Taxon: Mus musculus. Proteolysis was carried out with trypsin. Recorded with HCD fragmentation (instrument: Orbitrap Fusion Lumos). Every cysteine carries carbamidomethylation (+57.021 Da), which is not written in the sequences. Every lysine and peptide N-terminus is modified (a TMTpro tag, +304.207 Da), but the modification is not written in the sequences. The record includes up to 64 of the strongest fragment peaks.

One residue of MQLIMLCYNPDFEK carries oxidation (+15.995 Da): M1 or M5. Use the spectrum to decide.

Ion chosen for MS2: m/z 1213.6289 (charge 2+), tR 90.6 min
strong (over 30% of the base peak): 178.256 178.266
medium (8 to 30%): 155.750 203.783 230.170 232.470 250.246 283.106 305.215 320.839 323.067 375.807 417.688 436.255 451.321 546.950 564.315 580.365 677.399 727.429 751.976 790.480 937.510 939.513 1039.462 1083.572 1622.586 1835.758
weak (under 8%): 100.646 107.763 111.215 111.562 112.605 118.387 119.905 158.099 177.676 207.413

Checked against b1 at 436.255, b2 at 564.315 and b3 at 677.399: M5 fits, no fit for M1. The modification resides on M5; written in full, MQLIM[Oxidation]LCYNPDFEK.

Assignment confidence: secure
Matched peaks:
  305.215 whole tag
  436.255 b1
  451.321 y1
  564.315 b2
  580.365 y2
  677.399 b3
  727.429 y3
  790.480 b4
  937.510 b5
  939.513 y5